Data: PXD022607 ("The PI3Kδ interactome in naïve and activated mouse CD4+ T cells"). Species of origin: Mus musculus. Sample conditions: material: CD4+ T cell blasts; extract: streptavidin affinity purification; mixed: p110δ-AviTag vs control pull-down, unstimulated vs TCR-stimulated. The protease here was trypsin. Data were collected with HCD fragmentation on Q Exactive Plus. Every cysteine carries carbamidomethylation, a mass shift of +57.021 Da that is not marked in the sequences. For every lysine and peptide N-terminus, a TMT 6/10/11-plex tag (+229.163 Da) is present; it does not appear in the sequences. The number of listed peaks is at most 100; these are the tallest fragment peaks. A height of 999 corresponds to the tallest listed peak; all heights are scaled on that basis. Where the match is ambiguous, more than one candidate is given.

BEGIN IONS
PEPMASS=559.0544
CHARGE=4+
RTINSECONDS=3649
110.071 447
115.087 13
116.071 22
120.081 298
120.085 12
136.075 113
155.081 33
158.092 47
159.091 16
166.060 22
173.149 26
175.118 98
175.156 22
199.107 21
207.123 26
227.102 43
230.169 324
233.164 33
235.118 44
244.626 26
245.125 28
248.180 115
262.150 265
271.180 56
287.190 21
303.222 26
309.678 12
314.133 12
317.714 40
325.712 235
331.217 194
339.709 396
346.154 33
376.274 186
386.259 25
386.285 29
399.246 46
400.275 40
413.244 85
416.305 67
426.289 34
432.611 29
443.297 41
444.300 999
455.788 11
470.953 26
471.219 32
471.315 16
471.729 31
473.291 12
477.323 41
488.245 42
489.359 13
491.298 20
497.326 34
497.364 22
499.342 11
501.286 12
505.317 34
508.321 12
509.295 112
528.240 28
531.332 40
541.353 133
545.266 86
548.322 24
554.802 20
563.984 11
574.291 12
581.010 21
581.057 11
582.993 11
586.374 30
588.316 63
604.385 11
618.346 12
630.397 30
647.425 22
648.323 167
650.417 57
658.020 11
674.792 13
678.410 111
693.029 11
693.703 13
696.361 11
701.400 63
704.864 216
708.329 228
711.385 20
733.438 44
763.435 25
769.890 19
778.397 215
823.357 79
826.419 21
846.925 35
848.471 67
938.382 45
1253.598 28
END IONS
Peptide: TLPHFIKDDYGPESR
Posterior probability: 0.99
Mods: only the fixed ones; Precursor mass error: -2.7 ppm; Matched intensity: 77%; Organism: Mus musculus; Observed mass: 2232.188 Da
Peak assignments:
  444.300 b2
  110.071 imm(H)
  339.709 b4++
  230.169 whole tag
  120.081 imm(F)
  262.150 y2
  708.329 y6
  704.864 y10++
  778.397 y11++
  331.217 b1
  648.323 y9++
  541.353 b3
  136.075 imm(Y)
  509.295 b9+++
  678.410 b4
  175.118 y1
  545.266 y5
  413.244 b5++
  823.357 y7
  416.305 a2
  588.316 KDD internal
  701.400 IKDD internal
  650.417 a4
  158.092 y1-NH3
  938.382 y8
  733.438 FIKD internal
  235.118 PH internal
  227.102 PE internal
  488.245 y4
  846.925 y12++
  426.289 b2-H2O
  155.081 GP internal
  346.154 y6-NH3++
  471.219 y4-NH3
  586.374 IKD internal
  432.611 b7+++
  528.240 y5-NH3
  245.125 y2-NH3
  470.953 b8+++
  244.626 y4++
  207.123 PH-CO internal
  303.222 a1
  763.435 b9++
  199.107 PE-CO internal
  554.802 precursor-NH3++++
  769.890 y11-NH3++
  473.291 KD internal
  314.133 PES internal
  658.020 b13+++